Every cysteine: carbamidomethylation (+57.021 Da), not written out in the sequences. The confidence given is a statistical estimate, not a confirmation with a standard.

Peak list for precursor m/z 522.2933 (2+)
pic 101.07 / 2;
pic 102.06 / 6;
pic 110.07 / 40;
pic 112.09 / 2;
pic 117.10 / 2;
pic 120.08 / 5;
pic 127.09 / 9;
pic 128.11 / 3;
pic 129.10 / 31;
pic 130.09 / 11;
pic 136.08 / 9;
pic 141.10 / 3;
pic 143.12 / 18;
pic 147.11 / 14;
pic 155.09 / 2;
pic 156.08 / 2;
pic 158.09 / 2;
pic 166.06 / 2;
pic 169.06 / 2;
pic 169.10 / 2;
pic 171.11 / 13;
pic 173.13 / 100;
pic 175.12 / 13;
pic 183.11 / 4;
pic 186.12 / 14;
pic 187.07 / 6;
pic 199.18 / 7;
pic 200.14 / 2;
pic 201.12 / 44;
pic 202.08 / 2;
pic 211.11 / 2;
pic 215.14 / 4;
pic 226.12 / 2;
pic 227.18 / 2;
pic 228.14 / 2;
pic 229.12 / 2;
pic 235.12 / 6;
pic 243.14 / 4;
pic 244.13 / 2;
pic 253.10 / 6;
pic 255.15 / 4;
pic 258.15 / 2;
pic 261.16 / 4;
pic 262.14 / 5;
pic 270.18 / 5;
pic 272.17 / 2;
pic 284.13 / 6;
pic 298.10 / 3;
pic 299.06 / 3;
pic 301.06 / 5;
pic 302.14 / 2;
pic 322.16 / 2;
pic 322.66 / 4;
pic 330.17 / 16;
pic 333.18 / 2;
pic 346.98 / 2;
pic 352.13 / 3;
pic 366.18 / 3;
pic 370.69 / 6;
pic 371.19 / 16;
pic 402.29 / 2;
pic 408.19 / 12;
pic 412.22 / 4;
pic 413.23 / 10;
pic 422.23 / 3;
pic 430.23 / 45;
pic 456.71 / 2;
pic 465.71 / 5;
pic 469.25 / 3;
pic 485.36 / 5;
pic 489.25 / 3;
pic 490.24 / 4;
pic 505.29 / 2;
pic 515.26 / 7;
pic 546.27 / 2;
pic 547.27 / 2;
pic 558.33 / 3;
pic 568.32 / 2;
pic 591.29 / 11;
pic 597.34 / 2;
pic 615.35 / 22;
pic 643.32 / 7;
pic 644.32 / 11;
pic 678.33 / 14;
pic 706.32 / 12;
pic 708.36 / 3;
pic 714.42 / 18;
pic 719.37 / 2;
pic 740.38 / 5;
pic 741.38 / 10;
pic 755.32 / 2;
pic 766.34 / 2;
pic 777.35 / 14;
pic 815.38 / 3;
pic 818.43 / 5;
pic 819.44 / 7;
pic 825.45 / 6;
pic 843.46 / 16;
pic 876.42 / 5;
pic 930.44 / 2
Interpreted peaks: {"147.11": "y1", "262.14": "y2", "333.18": "y3", "430.23": "y4", "558.33": "y5", "615.35": "y6", "714.42": "y7", "843.46": "y8", "422.23": "y8++", "201.12": "b2", "330.17": "b3", "129.10": "y1-H2O", "130.09": "y1-NH3", "244.13": "y2-H2O", "412.22": "y4-H2O", "597.34": "y6-H2O", "825.45": "y8-H2O", "413.23": "y8-H2O++", "183.11": "b2-H2O", "173.13": "a2", "141.10": "internal-PA-CO", "169.10": "internal-PA", "186.12": "internal-GK", "187.07": "internal-AD", "211.11": "internal-EV-H2O", "215.14": "internal-LE-CO", "229.12": "internal-EV", "243.14": "internal-LE", "284.13": "internal-PAD", "102.06": "immonium E"}
Candidate: SLEVGKPADK
Probability correct: 99%
Modifications: none
Elemental formula: C45H78N12O16
Mass error: +5.9 ppm
Matched intensity: 52%
Bond coverage: 8 of 9
Species: Candida albicans
Measured neutral mass: 1042.572 Da
Residues whose order the peaks leave open: S1-L2

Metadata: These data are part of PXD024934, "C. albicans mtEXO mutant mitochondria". Source organism: Candida albicans. Proteolytic enzyme: trypsin. The spectra come from LTQ Orbitrap Elite, and fragmentation was by HCD.